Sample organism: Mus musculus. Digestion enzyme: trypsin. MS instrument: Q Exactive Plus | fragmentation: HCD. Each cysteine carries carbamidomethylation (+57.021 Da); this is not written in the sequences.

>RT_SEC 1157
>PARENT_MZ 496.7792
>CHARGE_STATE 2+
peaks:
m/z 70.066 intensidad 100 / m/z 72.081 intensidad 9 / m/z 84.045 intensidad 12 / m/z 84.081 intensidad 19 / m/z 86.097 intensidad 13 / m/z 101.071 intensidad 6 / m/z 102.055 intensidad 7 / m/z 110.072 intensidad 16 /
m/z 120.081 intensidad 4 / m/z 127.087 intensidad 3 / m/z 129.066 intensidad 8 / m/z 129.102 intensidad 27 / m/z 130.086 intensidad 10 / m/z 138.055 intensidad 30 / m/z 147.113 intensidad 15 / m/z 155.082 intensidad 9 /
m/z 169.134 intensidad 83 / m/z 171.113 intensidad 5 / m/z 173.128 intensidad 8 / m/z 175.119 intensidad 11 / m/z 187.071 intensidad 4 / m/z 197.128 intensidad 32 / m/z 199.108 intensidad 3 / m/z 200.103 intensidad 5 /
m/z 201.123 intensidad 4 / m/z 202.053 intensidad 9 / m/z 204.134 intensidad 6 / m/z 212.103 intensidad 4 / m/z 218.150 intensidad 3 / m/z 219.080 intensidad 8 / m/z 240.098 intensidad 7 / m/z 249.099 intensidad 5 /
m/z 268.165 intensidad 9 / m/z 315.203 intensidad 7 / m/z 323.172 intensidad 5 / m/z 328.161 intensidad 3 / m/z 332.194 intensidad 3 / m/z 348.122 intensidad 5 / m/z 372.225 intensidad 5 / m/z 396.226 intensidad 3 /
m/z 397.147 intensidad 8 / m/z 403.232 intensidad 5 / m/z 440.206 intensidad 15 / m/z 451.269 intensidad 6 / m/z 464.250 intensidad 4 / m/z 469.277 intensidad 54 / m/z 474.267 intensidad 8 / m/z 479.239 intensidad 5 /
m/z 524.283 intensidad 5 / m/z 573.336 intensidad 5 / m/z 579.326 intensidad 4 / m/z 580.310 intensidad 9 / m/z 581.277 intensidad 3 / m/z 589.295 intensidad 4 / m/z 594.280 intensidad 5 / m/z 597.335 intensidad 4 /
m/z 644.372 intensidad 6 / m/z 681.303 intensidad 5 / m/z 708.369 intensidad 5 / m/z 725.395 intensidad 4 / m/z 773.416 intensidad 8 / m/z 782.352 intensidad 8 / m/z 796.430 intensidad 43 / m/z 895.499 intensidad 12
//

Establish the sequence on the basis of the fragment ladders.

Given a precursor m/z of 496.7792 and a charge of 2+, the neutral mass equals 991.544 Da.

The y series is read from the C-terminus and starts from water plus a proton (19.018):
y1 147.113: +128.095 = K
y2 218.150: +71.037 = A
y3 315.203: +97.053 = P
y4 372.225: +57.022 = G
y5 469.277: +97.052 = P
y6 597.335: +128.058 = Q
y7 725.395: +128.060 = Q
y8 796.430: +71.035 = A
y9 895.499: +99.069 = V
Interval from the last y ion to the full peptide (MH+): 97.05 = P

Take a proton (1.007) as the start and read the b series from the N-terminus:
b2 197.128: +196.121 = a gap consistent with P + V
b3 268.165: +71.037 = A
b4 396.226: +128.061 = Q
b5 524.283: +128.057 = Q

Answer: the peptide is PVAQQPGPAK, with calculated mass 991.545 Da.

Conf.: very high
Peak annotations:
mz,ion
70.066,immonium P
72.081,immonium V
84.045,immonium Q-NH3
84.081,immonium K-NH3
101.071,immonium Q
127.087,PG-CO internal
129.102,y1-H2O
130.086,y1-NH3
147.113,y1
155.082,PG internal
169.134,a2
171.113,VA internal
197.128,b2
200.103,AQ internal
201.123,y2-NH3
218.150,y2
268.165,b3
315.203,y3
323.172,PGPA internal
328.161,AQQ internal
372.225,y4
396.226,b4
469.277,y5
524.283,b5
580.310,y6-NH3
597.335,y6
708.369,y7-NH3
725.395,y7
796.430,y8
895.499,y9